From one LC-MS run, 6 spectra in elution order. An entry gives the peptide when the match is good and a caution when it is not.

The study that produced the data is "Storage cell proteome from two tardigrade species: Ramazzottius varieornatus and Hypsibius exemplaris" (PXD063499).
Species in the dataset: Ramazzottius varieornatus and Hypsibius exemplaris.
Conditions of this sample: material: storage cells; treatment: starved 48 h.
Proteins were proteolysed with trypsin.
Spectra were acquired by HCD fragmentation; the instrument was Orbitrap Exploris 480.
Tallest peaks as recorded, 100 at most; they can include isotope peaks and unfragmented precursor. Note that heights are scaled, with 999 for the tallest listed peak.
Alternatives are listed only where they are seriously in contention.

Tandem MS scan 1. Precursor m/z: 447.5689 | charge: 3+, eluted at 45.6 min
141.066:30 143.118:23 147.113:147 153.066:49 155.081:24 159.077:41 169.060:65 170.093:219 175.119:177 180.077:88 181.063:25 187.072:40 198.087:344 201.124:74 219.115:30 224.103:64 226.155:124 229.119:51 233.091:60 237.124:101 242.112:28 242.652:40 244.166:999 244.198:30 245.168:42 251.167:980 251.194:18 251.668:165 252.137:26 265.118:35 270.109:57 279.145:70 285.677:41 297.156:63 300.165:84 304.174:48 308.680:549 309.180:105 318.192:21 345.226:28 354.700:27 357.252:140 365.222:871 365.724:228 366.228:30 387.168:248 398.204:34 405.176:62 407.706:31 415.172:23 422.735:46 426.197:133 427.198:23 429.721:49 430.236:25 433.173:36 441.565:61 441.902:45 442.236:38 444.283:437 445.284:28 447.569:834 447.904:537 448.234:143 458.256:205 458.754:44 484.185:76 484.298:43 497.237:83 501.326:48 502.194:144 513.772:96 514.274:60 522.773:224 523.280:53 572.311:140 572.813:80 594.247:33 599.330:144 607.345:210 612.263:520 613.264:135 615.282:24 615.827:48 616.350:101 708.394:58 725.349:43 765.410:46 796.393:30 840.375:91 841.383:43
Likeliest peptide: none found

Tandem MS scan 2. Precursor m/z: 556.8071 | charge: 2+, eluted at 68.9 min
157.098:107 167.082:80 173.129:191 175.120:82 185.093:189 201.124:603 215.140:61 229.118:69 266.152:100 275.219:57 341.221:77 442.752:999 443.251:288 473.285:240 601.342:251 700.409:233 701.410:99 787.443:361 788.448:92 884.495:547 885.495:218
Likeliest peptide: DLPSVQGLQR (very high, 99%)
Mods: none; Calculated monoisotopic mass: 1111.5986 Da; Intensity explained: 90%; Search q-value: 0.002
Identified fragments: y1 at 175.120, y4 at 473.285, y5 at 601.342, y6 at 700.409, y7 at 787.443, y8 at 884.495, y8^2+ at 442.752, b2 at 229.118, a2 at 201.124, internal PS-28 at 157.098, internal PS-18 at 167.082, internal PS at 185.093, y8^2+ isotope at 443.251, y6 isotope at 701.410, y7 isotope at 788.448, y8 isotope at 885.495

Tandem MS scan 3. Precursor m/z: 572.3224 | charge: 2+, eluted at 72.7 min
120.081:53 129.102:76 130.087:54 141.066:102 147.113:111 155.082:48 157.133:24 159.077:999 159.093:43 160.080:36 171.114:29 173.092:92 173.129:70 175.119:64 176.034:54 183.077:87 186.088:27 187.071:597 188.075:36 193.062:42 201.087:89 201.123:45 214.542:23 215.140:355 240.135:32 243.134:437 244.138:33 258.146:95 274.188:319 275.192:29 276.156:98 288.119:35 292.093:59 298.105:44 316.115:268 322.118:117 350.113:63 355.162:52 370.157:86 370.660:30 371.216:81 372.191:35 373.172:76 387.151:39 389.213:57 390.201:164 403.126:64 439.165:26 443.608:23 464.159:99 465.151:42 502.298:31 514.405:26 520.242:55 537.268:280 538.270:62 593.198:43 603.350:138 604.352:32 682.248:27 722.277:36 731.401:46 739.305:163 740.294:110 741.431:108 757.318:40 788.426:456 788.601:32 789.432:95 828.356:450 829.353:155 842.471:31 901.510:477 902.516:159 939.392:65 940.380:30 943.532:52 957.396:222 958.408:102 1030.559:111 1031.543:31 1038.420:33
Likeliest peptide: LELGQTIDVR (very high, 99%)
Mods: none; Calculated monoisotopic mass: 1142.6295 Da; Intensity explained: 31%; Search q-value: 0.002
Identified fragments: y1 at 175.119, y2 at 274.188, y3 at 389.213, y4 at 502.298, y5 at 603.350, y6 at 731.401, y7 at 788.426, y8 at 901.510, y9 at 1030.559, b2 at 243.134, y3-17 at 372.191, a2 at 215.140, b2 isotope at 244.138, y2 isotope at 275.192, y5 isotope at 604.352, y7 isotope at 789.432, y8 isotope at 902.516

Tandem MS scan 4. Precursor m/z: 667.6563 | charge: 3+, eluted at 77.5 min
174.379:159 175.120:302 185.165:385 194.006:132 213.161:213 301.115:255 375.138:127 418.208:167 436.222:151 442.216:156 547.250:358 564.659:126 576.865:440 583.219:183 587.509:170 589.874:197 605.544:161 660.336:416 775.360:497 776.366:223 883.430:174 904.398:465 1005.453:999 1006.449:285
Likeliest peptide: VLDNAAQNGLTEDLEENR (very high, 99%)
Mods: none; Calculated monoisotopic mass: 1999.9447 Da; Intensity explained: 70%; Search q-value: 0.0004
Identified fragments: y1 at 175.120, y3 at 418.208, y4 at 547.250, y5 at 660.336, y6 at 775.360, y7 at 904.398, y8 at 1005.453, b2 at 213.161, b9 at 883.430, a2 at 185.165, internal DNA at 301.115, y6 isotope at 776.366, y8 isotope at 1006.449

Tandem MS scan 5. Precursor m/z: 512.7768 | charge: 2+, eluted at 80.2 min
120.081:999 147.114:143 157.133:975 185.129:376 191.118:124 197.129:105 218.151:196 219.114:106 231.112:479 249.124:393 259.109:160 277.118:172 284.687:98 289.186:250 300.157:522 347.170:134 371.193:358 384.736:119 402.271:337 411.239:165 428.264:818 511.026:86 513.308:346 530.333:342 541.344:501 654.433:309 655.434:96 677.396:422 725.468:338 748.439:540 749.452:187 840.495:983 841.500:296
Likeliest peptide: EFAFQLAAK (very high, 99%)
Mods: none; Calculated monoisotopic mass: 1023.5389 Da; Intensity explained: 36%; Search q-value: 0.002
Identified fragments: y1 at 147.114, y2 at 218.151, y3 at 289.186, y4 at 402.271, y5 at 530.333, y6 at 677.396, y7 at 748.439, b2 at 277.118, b2-18 at 259.109, a2 at 249.124, internal AFQ at 347.170, immonium F at 120.081

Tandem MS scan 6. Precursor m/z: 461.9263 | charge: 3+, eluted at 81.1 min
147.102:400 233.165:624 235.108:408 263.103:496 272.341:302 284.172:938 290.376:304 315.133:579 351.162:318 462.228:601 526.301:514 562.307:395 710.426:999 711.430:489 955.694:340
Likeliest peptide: IFDAQVAILEHK (high, 90%)
Mods: none; Calculated monoisotopic mass: 1382.7558 Da; Intensity explained: 71%; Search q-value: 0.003
Identified fragments: y2 at 284.172, y4 at 526.301, y6 at 710.426, y10^2+ at 562.307, a2 at 233.165, internal FD-28 at 235.108, internal FD at 263.103, internal DAQ at 315.133, y6 isotope at 711.430